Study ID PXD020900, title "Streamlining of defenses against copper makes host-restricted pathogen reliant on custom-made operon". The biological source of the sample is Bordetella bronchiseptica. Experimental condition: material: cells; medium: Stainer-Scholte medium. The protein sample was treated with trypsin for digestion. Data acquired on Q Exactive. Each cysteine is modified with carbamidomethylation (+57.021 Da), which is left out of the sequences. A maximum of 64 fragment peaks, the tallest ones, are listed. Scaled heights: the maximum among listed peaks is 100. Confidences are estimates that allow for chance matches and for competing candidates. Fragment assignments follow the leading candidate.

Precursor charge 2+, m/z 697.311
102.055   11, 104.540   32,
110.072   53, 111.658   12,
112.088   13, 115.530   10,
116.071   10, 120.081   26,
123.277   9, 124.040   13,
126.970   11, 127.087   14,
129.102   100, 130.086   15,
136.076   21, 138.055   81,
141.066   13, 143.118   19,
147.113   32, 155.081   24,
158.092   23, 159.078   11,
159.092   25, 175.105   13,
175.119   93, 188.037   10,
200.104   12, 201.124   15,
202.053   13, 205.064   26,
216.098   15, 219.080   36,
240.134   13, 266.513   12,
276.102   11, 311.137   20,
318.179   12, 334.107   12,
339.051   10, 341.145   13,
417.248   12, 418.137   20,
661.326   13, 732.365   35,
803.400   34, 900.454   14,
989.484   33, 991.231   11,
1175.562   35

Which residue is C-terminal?
Arginine, symbol R.

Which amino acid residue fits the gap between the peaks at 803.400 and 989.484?
Observed difference: 186.084. Matching residue: tryptophan (W). Residue mass: 186.079.

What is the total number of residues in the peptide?
It has 13 residues.

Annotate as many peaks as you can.
m/z 175.119: y1
m/z 219.080: b2
m/z 732.365: y7
m/z 803.400: y8
m/z 989.484: y9
m/z 159.092: Imm-W
m/z 155.081: b2-CH4SO
m/z 158.092: y1-NH3
m/z 341.145: b4-CH4SO
m/z 112.088: Imm-R-NH3
m/z 661.326: y6
m/z 334.107: internal M[Oxidation]GE
m/z 276.102: b3
m/z 102.055: Imm-E

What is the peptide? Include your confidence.
AM[Oxidation]GEWAASQGVDR
Probability correct: 0.99

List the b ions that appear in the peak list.
b2 and b3.

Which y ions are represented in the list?
y1, y6, y7, y8 and y9.

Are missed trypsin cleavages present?
No missed sites.

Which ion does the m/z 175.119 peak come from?
mz=175.119; ion=y1; description=the last residue (R), charge 1+